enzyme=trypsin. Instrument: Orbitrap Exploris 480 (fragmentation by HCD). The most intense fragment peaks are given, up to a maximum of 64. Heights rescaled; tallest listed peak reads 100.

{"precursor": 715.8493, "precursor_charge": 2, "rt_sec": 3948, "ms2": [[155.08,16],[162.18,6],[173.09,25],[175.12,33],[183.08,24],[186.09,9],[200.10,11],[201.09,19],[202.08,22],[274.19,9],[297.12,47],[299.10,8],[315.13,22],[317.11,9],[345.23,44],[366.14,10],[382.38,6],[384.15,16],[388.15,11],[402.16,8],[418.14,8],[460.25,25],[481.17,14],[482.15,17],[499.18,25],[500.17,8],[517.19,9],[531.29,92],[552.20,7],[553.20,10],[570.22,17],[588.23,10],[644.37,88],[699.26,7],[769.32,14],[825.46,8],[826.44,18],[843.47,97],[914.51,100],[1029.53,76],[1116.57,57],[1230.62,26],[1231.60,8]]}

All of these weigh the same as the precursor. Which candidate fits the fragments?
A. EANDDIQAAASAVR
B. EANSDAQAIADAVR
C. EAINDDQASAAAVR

B, peptide EANSDAQAIADAVR. Matching the b and y ions to the spectrum gives 7 for A, 16 for B and 5 for C.

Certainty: 0.99
Ions assigned: 173.09 = a(2); 175.12 = y(1); 183.08 = b(2)-H2O; 186.09 = internal AN; 200.10 = internal AQ; 201.09 = b(2); 202.08 = internal NS; 274.19 = y(2); 297.12 = b(3)-H2O; 299.10 = internal NSD-H2O; 315.13 = b(3); 317.11 = internal NSD; 345.23 = y(3); 384.15 = b(4)-H2O; 388.15 = internal ANSD; 402.16 = b(4); 460.25 = y(4); 499.18 = b(5)-H2O; 500.17 = b(5)-NH3; 517.19 = b(5); 531.29 = y(5); 570.22 = b(6)-H2O; 588.23 = b(6); 644.37 = y(6); 699.26 = b(7)-NH3; 769.32 = b(8)-H2O; 825.46 = y(8)-H2O; 826.44 = y(8)-NH3; 843.47 = y(8); 914.51 = y(9); 1029.53 = y(10); 1116.57 = y(11); 1230.62 = y(12)